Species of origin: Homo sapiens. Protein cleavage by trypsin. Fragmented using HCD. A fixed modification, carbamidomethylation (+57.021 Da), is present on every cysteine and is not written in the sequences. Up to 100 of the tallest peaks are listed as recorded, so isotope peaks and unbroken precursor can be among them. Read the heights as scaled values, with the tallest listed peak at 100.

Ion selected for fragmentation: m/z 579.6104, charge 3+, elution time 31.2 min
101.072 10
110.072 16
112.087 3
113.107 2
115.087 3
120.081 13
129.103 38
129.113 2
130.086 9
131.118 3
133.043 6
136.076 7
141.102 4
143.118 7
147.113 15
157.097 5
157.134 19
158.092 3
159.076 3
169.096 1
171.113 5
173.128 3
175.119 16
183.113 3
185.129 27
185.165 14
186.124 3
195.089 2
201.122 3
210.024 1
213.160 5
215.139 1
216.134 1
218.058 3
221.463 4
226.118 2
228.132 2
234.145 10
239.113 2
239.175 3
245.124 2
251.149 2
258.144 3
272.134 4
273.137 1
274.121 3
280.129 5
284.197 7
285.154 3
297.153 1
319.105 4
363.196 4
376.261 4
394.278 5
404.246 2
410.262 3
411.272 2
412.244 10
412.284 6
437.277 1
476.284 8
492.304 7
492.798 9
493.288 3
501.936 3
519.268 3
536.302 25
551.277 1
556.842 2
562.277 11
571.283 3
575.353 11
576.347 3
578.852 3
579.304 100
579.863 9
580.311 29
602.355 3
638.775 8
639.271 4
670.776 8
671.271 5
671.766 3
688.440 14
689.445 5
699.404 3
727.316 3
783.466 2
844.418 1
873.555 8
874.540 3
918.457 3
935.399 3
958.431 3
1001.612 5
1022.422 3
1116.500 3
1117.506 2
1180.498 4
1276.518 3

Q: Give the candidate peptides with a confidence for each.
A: LAVICGTSSCHM[Oxidation]GISK
Probability: 0.99
Not ruled out: none close

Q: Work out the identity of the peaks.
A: immonium H = 110.072, y(1)-H2O = 129.103, y(1)-NH3 = 130.086, immonium C(cam) = 133.043, y(1) = 147.113, a(2) = 157.134, b(2) = 185.129, y(2)-H2O = 216.134, y(2) = 234.145, int. GIS = 258.144, b(3) = 284.197, int. CGT = 319.105, y(4) = 404.246, y(5) = 551.277, y(12)-CH4SO++ = 638.775, y(12)-CH4SO++ isotope = 639.271, y(12)++ = 670.776, y(13)++ = 727.316, y(8) = 935.399, y(9)-CH4SO = 958.431, y(9) = 1022.422, y(11)-CH4SO = 1116.500, y(11)-CH4SO isotope = 1117.506, y(11) = 1180.498

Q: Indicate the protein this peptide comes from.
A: FGGY carbohydrate kinase domain-containing protein (FGGY, Q96C11), residues 289 to 304.

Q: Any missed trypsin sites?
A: None present.

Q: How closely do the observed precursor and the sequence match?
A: We calculate m/z 579.6091, so the error is +2.2 ppm.